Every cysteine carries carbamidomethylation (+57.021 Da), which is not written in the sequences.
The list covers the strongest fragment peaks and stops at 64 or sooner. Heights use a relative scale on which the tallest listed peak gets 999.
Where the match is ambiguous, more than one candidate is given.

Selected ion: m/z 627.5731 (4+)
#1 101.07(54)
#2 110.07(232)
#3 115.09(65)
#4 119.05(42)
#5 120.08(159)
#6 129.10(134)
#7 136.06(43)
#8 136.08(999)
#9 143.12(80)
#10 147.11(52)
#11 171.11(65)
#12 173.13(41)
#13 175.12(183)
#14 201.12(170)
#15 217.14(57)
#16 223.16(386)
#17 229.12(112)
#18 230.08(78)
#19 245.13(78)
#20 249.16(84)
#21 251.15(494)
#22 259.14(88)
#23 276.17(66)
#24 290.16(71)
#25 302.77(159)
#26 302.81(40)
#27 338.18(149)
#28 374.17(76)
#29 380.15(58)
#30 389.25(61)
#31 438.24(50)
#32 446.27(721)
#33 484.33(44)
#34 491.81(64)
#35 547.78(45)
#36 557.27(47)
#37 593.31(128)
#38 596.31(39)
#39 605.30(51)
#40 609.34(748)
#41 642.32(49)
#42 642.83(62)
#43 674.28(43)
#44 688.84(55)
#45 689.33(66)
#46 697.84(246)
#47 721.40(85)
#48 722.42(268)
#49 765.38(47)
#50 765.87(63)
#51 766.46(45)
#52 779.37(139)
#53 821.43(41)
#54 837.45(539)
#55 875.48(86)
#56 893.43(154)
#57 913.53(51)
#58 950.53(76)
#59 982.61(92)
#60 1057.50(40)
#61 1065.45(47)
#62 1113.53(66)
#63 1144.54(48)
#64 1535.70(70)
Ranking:
1. HISPSAKPFEN[Deamidated]GQYLDIYGITR - fairly high
Mass error: +5.6 ppm
Matched intensity: 79%
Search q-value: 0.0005
Measured neutral mass: 2506.263 Da
Peak assignments:
101.07,immonium Q
110.07,immonium H
120.08,immonium F
136.08,immonium Y
143.12,GI-CO internal
171.11,GI internal
173.13,IS-CO internal
175.12,y1
201.12,IS internal
217.14,PF-CO internal
223.16,a2
229.12,LD internal
245.13,PF internal
251.15,b2
259.14,y2-NH3
276.17,y2
338.18,b3
374.17,PFE internal
389.25,y3
446.27,y4
547.78,b10(2+)
593.31,b6
605.30,b11(2+)
609.34,y5
674.28,PFEN[Deamidated]GQ internal
688.84,b13-H2O(2+)
689.33,b13-NH3(2+)
697.84,b13(2+)
721.40,b7
722.42,y6
779.37,b14(2+)
837.45,y7
893.43,b16(2+)
950.53,y8

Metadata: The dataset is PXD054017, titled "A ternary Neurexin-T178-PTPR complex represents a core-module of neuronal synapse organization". Species listed for the study: Mus musculus and Rattus norvegicus. Protein cleavage by trypsin. The fragmentation method was HCD.